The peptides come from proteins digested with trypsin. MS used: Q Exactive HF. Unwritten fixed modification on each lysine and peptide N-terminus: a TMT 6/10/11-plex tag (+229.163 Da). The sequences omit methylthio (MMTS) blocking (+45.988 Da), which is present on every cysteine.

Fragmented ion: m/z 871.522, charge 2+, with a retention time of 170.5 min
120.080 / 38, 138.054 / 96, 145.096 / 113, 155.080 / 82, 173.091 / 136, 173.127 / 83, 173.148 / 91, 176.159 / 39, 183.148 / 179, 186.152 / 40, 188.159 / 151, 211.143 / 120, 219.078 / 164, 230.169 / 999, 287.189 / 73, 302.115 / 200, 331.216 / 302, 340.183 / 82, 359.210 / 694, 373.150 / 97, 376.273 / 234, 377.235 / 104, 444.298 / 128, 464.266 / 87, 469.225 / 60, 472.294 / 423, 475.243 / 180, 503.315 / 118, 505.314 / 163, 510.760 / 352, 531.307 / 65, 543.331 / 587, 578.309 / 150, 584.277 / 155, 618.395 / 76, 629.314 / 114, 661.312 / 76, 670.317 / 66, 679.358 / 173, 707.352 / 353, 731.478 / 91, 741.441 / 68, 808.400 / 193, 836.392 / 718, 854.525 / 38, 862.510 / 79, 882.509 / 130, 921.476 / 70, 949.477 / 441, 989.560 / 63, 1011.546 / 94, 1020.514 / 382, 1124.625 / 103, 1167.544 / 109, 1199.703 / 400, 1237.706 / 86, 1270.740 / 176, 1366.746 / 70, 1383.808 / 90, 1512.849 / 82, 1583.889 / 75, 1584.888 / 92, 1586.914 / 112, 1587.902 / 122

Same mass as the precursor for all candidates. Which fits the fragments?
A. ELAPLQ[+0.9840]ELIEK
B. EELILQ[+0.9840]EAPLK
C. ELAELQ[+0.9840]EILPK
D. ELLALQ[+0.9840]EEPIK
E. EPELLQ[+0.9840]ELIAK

A fits best. Counting the matched b and y ions gives 16 for A, 4 for B, 8 for C, 6 for D and 4 for E.

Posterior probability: 99%
Fragment assignments: y_1 (376.273); y_2 (505.314); y_3 (618.395); y_4 (731.478); y_6 (989.560); y_8 (1199.703); y_9 (1270.740); y_10 (1383.808); b_1 (359.210); b_2 (472.294); b_3 (543.331); b_6 (882.509); b_7 (1011.546); b_8 (1124.625); b_9 (1237.706); b_10 (1366.746); a_1 (331.216); a_2 (444.298); precursor-H2O 2+ (862.510); internal PLQ[+0.9840] (340.183); internal PLQ[+0.9840]E (469.225); tag ion (230.169)